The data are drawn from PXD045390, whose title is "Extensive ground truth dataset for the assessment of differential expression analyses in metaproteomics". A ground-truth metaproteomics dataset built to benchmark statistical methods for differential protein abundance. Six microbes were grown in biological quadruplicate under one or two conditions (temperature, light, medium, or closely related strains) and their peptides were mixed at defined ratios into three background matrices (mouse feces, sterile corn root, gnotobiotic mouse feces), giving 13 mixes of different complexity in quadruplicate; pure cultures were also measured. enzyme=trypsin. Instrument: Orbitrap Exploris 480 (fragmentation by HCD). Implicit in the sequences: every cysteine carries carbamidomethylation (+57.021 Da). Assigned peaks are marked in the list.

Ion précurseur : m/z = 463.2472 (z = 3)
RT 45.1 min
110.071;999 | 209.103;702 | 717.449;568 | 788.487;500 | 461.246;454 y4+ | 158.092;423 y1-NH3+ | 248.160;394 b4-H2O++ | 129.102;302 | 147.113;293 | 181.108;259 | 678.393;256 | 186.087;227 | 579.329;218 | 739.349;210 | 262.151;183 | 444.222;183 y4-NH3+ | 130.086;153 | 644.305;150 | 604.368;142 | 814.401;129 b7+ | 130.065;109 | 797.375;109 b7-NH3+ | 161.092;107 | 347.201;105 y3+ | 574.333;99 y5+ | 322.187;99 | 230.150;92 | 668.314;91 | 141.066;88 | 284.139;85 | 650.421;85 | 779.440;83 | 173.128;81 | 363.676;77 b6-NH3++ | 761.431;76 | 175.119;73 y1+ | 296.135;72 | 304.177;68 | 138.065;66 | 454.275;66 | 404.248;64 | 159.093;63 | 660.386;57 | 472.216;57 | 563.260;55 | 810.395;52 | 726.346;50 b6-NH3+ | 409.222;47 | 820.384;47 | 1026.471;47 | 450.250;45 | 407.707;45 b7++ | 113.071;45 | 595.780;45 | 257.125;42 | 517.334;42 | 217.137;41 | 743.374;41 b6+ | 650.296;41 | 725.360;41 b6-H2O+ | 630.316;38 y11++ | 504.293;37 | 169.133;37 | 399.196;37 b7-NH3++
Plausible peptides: {"KDRIDDALNATR": 0.99}
PTMs: none; Molecular formula: C56H98N20O21; Explained intensity: 24%; Bond coverage: 6 of 11; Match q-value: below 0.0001; Residues whose order the peaks leave open: D2-D6, A10-T11
Probably mixed in: HALSLGVTK/2 at m/z 463.28, with 147.113: y1+, 209.103: b2+, 322.187: b3+, 404.248: y4+, 409.222: b4+, 517.334: y5+, 604.368: y6+, 678.393: b7+, 717.449: y7+, 779.440: b8+, 788.487: y8+